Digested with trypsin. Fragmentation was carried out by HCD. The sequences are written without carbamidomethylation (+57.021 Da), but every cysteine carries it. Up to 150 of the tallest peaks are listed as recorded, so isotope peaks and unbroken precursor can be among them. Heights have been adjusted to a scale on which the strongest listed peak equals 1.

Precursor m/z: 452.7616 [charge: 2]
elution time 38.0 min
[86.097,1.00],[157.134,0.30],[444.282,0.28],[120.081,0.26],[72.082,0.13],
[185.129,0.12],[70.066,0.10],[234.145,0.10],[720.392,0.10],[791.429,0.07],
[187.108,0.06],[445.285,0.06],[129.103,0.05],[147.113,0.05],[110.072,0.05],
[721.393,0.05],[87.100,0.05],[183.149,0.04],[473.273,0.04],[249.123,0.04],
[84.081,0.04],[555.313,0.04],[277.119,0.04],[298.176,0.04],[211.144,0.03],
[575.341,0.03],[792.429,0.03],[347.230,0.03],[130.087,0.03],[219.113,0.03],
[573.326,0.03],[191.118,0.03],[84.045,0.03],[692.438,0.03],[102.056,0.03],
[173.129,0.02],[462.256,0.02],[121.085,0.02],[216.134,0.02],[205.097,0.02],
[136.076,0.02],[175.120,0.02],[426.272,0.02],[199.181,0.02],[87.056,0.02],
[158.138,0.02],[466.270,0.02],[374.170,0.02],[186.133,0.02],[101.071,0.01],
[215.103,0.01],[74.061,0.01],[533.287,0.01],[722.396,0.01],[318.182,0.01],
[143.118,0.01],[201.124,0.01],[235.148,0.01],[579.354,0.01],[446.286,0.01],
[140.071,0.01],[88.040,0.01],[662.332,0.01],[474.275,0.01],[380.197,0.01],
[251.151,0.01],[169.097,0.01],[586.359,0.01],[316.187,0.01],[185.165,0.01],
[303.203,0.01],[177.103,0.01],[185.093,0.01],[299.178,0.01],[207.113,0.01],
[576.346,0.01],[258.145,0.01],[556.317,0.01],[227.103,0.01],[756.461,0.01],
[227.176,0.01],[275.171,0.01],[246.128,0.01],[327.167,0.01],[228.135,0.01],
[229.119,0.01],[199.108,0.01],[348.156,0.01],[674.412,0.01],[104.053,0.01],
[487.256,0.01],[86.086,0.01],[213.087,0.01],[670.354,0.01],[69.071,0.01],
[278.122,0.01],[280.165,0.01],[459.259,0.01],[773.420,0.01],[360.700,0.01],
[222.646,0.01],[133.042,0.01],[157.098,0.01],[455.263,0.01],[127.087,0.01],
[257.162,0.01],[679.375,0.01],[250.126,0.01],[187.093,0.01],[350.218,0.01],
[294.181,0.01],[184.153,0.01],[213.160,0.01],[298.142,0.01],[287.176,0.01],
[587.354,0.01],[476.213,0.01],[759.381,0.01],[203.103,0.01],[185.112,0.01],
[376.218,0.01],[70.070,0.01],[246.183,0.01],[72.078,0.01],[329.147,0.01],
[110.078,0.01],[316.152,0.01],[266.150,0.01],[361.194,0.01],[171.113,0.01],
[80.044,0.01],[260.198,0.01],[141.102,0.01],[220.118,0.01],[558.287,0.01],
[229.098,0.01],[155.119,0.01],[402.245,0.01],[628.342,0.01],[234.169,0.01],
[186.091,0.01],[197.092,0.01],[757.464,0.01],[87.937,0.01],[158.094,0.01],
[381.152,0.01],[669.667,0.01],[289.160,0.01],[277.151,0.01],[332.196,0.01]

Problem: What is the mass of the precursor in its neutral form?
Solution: Multiplying (m/z − 1.00728) by 2 gives a neutral mass of 903.509 Da.

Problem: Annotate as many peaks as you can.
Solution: [(70.066, "Imm-P"), (84.045, "Imm-E-H2O"), (84.081, "Imm-K-NH3"), (86.097, "Imm-L/I"), (87.100, "Imm-L/I iso1"), (102.056, "Imm-E"), (120.081, "Imm-F"), (121.085, "Imm-F iso1"), (129.103, "y1-H2O+"), (130.087, "y1-NH3+"), (147.113, "y1+"), (157.134, "a2+"), (158.138, "a2+ iso1"), (173.129, "int(LS-CO)"), (183.149, "int(PL-CO)"), (184.153, "int(PL-CO) iso1"), (185.129, "b2+"), (186.133, "b2+ iso1"), (191.118, "int(AF-CO)"), (199.108, "int(EP-CO)"), (201.124, "int(LS)"), (211.144, "int(PL)"), (216.134, "y2-H2O+"), (219.113, "int(AF)"), (220.118, "int(AF) iso1"), (222.646, "y4++"), (227.103, "int(EP)"), (234.145, "y2+"), (235.148, "y2+ iso1"), (249.123, "int(FE-CO)"), (250.126, "int(FE-CO) iso1"), (277.119, "int(FE)"), (278.122, "int(FE) iso1"), (280.165, "int(PLS-H2O)"), (298.176, "int(PLS)"), (299.178, "int(PLS) iso1"), (332.196, "b3+"), (347.230, "y3+"), (348.156, "int(AFE)"), (360.700, "y6++"), (374.170, "int(FEP)"), (426.272, "y4-H2O+"), (444.282, "y4+"), (445.285, "y4+ iso1"), (446.286, "y4+ iso2"), (487.256, "int(FEPL)"), (555.313, "y5-H2O+"), (556.317, "y5-H2O+ iso1"), (573.326, "y5+"), (720.392, "y6+"), (721.393, "y6+ iso1"), (722.396, "y6+ iso2"), (773.420, "y7-H2O+"), (791.429, "y7+"), (792.429, "y7+ iso1")]

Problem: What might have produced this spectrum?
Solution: LAFEPLSK
Posterior probability: 99%